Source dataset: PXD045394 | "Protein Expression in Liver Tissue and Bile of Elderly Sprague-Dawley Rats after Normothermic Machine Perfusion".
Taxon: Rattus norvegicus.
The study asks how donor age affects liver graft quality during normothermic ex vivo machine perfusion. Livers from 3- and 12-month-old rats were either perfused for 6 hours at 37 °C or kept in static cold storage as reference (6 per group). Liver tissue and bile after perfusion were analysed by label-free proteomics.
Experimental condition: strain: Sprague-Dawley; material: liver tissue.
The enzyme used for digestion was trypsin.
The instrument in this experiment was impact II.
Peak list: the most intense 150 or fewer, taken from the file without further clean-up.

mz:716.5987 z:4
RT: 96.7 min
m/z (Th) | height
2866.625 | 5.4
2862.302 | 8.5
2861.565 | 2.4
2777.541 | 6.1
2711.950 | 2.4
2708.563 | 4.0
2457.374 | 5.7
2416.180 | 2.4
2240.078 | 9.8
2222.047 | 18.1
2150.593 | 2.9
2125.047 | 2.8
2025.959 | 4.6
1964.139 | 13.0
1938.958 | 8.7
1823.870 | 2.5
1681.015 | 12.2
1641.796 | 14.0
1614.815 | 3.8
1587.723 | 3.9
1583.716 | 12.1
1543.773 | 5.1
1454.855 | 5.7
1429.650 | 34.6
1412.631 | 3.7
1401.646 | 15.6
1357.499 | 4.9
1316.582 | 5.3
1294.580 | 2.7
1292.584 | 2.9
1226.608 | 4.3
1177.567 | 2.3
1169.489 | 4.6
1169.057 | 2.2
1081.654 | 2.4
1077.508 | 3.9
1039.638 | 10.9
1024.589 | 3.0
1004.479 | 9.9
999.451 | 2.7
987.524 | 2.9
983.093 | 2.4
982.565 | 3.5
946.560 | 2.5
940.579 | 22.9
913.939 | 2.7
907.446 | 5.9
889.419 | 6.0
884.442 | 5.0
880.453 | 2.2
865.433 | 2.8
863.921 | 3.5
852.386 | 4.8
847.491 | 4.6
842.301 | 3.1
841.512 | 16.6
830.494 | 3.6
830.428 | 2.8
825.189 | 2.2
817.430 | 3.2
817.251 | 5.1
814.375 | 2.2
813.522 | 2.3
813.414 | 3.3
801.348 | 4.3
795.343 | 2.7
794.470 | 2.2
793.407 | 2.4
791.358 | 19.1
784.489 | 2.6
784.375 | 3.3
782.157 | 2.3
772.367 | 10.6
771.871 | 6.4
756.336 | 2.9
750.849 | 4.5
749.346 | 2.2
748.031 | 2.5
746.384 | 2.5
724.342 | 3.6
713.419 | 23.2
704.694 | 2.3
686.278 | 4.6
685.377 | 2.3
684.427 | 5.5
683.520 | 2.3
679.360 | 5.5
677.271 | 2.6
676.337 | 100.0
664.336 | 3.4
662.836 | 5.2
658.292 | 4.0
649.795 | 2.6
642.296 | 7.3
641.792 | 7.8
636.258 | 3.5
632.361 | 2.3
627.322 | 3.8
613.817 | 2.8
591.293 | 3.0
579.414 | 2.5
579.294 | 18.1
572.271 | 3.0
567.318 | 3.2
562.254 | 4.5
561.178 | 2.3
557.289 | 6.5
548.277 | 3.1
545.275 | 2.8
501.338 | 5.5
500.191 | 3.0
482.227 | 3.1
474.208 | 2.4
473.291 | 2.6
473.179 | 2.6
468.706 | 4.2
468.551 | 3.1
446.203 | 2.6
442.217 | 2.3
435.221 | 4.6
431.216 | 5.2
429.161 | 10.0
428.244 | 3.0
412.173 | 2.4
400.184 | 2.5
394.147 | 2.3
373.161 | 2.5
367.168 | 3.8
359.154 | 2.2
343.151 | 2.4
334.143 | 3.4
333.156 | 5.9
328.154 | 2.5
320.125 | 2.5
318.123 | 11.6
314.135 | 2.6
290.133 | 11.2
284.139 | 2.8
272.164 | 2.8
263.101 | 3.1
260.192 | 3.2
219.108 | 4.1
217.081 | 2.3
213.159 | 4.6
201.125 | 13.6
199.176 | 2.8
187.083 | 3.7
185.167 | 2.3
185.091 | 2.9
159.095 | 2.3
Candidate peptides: {"MWISNAEHAELFLVFANVDPPSGYR": "firm"}
Modifications: none | Elemental formula: C132H191N33O37S | Calculated monoisotopic mass: 2862.3799 Da | Bond coverage: 12 of 24 | Source protein: Short/branched chain specific acyl-CoA dehydrogenase, mitochondrial (Acadsb, P70584) | Species: Rattus norvegicus | Measured neutral mass: 2862.366 Da | Stretches of unproven order: M1-W2, S4-E10, F15-A16, N17-V18, S22-R25
What each peak is: y4 (482.23); y5 (579.29); y6 (676.34); y7 (791.36); y9 (1004.48); b2 (318.12); b3 (431.22); b10 (1169.49); b11++ (641.79); b12 (1429.65); b13++ (771.87); b14 (1641.80); y5-NH3 (562.25); y22-NH3 (2416.18); b12-NH3 (1412.63); b22-NH3++ (1226.61); a2 (290.13); a12 (1401.65); int(FAN) (333.16); b11++ iso1 (642.30); b13++ iso1 (772.37)